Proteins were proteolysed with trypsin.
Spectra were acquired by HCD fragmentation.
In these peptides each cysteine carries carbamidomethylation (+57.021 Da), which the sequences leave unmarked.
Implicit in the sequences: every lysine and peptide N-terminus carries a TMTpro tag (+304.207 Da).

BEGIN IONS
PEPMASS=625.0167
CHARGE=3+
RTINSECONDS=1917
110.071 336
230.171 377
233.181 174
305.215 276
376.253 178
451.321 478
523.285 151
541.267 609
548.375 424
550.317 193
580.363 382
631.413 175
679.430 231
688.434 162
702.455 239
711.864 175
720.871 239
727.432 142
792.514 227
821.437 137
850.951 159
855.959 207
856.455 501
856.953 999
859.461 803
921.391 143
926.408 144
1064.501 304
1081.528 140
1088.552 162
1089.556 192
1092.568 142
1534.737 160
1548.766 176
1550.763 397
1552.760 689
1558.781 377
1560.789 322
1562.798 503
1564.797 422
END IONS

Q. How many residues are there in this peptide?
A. The peptide has 11 residues.

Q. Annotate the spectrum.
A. 541.267 b7(2+); 451.321 y1; 580.363 y2; 1064.501 b7-NH3; 305.215 cleaved tag; 679.430 y3; 792.514 y4; 550.317 b3; 376.253 b1; 711.864 b10(2+); 1081.528 b7

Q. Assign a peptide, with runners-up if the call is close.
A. {"ASSMREDLVEK": "almost certain"}

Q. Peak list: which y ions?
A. y1, y2, y3 and y4.